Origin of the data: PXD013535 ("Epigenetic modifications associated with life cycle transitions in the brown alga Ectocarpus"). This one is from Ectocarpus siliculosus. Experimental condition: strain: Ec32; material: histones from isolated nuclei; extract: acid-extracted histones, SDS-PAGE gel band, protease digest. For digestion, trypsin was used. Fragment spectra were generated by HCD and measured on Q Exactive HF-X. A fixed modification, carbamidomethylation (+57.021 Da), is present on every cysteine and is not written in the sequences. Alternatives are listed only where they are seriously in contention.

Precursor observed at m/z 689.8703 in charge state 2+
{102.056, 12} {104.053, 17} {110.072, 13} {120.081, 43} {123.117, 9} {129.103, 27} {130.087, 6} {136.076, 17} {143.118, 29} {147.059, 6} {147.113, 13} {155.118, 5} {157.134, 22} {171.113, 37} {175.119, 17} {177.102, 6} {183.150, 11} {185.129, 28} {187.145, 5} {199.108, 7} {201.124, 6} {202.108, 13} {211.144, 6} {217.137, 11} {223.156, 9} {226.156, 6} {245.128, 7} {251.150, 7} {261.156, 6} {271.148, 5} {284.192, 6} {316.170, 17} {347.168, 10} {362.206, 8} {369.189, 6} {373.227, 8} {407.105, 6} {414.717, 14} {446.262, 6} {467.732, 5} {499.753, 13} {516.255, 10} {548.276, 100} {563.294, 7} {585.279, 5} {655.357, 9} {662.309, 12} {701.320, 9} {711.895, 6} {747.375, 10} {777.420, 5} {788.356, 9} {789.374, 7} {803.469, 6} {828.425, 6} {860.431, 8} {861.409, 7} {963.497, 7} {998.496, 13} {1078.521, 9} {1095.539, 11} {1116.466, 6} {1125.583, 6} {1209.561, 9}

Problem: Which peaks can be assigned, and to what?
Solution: 175.119 y1 +R, 347.168 y3 +GD, 701.320 y7, 788.356 y8 +S, 998.496 y10 +PI, 499.753 y10 2+, 1095.539 y11 +P, 548.276 y11 2+, 171.113 b2 +VA, 284.192 b3 +L, 1078.521 y11-NH3, 143.118 a2

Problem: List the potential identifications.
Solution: VALPPISPAAN[Deamidated]GDR (prob. 95%)

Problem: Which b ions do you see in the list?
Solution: b2 and b3.

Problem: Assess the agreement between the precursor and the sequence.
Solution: Error +0.6 ppm vs. calculated m/z 689.8699.